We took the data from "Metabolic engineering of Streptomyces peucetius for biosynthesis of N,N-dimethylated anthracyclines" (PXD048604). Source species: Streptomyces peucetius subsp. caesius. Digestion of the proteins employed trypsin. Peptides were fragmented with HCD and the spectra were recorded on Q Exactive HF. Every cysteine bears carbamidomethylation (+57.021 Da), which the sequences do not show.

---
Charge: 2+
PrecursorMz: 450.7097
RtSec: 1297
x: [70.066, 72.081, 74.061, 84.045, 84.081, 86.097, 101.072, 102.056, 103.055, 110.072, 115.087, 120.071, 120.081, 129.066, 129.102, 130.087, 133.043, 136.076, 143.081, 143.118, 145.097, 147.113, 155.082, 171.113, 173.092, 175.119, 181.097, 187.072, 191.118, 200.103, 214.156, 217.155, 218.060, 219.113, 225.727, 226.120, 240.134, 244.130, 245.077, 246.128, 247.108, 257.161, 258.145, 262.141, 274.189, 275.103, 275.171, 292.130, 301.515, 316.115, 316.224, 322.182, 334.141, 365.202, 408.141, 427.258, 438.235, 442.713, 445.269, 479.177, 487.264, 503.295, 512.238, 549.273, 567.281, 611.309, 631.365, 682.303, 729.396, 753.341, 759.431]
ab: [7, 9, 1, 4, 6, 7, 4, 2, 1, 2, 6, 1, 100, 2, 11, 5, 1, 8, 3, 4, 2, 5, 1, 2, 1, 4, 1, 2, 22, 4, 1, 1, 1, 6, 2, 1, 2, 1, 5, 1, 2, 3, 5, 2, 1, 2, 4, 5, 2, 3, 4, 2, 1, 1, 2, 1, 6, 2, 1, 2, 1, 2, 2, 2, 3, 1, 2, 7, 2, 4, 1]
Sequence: FADEYQK
P(correct): 0.99
Modified residues: none; Formula: C41H57N9O14; Mass error: +2.6 ppm
Ions assigned: imm E-H2O at 84.045 | imm K-NH3 at 84.081 | imm Q at 101.072 | imm E at 102.056 | imm F at 120.081 | y1-H2O at 129.102 | y1-NH3 at 130.087 | imm Y at 136.076 | y1 at 147.113 | internal-AD at 187.072 | a2 at 191.118 | b2 at 219.113 | internal-DE at 245.077 | y2-H2O at 257.161 | y2-NH3 at 258.145 | y2 at 275.171 | internal-YQ at 292.130 | internal-ADE at 316.115 | b3 at 334.141 | internal-DEY at 408.141 | y3 at 438.235 | internal-ADEY at 479.177 | y4-H2O at 549.273 | y4 at 567.281 | y5 at 682.303 | y6 at 753.341